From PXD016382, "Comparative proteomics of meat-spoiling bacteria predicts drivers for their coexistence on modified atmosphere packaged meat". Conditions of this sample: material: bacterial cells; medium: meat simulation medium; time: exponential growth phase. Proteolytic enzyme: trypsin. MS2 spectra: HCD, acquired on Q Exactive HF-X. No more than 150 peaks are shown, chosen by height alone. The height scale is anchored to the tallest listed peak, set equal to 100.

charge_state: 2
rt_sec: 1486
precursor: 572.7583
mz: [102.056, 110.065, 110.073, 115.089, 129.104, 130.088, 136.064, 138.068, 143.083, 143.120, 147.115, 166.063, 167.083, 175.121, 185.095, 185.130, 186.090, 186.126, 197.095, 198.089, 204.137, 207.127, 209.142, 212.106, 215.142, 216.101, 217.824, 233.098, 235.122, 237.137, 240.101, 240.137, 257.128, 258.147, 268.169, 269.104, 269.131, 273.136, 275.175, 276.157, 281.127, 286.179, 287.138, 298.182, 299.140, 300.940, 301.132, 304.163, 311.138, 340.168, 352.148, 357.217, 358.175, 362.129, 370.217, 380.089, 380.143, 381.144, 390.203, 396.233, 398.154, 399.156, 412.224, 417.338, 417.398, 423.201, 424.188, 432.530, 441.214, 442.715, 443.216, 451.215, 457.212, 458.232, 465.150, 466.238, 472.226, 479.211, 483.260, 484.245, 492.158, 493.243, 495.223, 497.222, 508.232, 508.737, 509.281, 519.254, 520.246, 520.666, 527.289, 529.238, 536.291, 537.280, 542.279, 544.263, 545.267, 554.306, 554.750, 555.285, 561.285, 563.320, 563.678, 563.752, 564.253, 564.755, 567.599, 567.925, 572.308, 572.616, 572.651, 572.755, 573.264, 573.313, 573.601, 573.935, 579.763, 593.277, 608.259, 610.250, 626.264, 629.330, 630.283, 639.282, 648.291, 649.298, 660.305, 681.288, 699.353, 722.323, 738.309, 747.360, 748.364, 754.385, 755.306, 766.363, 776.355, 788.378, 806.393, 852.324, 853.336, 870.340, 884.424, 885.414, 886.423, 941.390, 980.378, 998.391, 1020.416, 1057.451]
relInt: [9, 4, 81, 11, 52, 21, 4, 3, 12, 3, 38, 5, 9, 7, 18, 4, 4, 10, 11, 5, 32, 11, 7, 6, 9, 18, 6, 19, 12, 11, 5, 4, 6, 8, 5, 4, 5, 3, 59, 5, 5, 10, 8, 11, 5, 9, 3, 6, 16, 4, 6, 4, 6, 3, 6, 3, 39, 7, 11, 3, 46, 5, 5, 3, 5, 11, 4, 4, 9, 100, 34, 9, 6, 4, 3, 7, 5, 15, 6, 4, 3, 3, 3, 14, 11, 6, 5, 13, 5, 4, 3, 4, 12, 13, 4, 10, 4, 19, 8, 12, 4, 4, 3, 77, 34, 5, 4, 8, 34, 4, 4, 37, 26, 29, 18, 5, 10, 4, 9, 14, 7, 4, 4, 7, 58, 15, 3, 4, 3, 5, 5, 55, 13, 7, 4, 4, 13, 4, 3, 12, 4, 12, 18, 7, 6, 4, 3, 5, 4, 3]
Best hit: EMHVEEDAGK - 0.99
Modifications: none
Chemical formula: C46H73N13O19S
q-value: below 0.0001
Residues the ladder does not order: none
Peaks accounted for:
ion	m/z
y8++	442.715
immonium H	110.073
precursor-H2O++	563.752
y3	275.175
y6	648.291
y7	747.360
y1-H2O	129.104
b3	398.154
b3-H2O	380.143
y1	147.115
precursor++	572.755
y8++ isotope	443.216
precursor-H2O++ isotope	564.253
y2	204.137
y1-NH3	130.088
a2	233.098
y8	884.424
b4-H2O	479.211
y6 isotope	649.298
b4	497.222
y7 isotope	748.364
b7-H2O	852.324
b7	870.340
y9++	508.232
internal-HV	237.137
y4	390.203
y2-H2O	186.126
b5-H2O	608.259
a1	102.056
y3-NH3	258.147
b5	626.264
internal-HV-CO	209.142
b3-H2O isotope	381.144
y9++ isotope	508.737
precursor-H2O++ 2nd isotope	564.755
b3 isotope	399.156
b9	998.391
y6-H2O	630.283
b6	755.306
internal-HVEE	495.223